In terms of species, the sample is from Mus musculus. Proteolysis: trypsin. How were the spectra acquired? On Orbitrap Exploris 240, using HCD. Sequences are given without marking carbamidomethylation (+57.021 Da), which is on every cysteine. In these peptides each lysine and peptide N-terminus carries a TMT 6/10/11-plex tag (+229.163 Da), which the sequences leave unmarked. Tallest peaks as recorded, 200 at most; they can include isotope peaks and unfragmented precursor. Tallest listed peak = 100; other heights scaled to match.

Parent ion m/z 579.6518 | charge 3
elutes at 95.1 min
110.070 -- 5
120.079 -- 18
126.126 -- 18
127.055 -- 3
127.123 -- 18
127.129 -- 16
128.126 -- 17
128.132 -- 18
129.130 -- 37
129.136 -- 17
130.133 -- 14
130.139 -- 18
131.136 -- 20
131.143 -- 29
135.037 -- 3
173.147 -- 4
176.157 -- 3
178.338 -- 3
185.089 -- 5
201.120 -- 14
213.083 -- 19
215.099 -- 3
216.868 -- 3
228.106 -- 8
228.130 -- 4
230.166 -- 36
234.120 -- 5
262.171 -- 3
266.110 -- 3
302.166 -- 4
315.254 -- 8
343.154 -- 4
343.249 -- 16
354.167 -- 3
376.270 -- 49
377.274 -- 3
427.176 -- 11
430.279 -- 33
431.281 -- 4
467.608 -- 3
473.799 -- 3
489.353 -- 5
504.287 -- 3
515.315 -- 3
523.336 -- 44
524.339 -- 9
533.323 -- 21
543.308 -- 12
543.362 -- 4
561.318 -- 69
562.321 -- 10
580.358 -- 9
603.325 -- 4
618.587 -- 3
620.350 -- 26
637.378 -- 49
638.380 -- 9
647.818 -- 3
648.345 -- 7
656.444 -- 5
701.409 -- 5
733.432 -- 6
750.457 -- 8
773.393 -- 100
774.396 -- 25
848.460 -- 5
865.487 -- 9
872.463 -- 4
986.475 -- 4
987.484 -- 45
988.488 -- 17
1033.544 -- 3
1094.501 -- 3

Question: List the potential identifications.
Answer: ISMPDVDLNFK (prob. 0.99)

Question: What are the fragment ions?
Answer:
ion	m/z
b5	773.393
b3	561.318
y3	637.378
y1	376.270
b7	987.484
y2	523.336
reporter	129.130
tag ion	230.166
b2	430.279
reporter	131.143
y3-NH3	620.350
b5+i	774.396
a3	533.323
reporter	131.136
int PD	213.083
reporter	128.132
reporter	130.139
reporter	126.126
reporter	127.123
immonium F	120.079
reporter	128.126
b7+i	988.488
reporter	129.136
b1	343.249
reporter	127.129
reporter	130.133
b3-H2O	543.308
int PDVD	427.176
b3+i	562.321
y3+i	638.380
y2+i	524.339
y5	865.487
a1	315.254
y4	750.457
y4-NH3	733.432
int PD-CO	185.089
y5-NH3	848.460
b2+i	431.281
b6	872.463
int LN	228.130
int DLN	343.154
int DV	215.099
y2^2	262.171
y1+i	377.274

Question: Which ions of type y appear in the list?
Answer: y1, y2, y3, y4 and y5.

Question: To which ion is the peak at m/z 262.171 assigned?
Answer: mz=262.171; ion=y2^2; description=the last 2 residues (FK), charge 2+

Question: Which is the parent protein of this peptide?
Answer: AHNAK nucleoprotein (Ahnak, E9Q616), residues 1893 to 1903.

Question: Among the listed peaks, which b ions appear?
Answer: b1, b2, b3, b5, b6 and b7.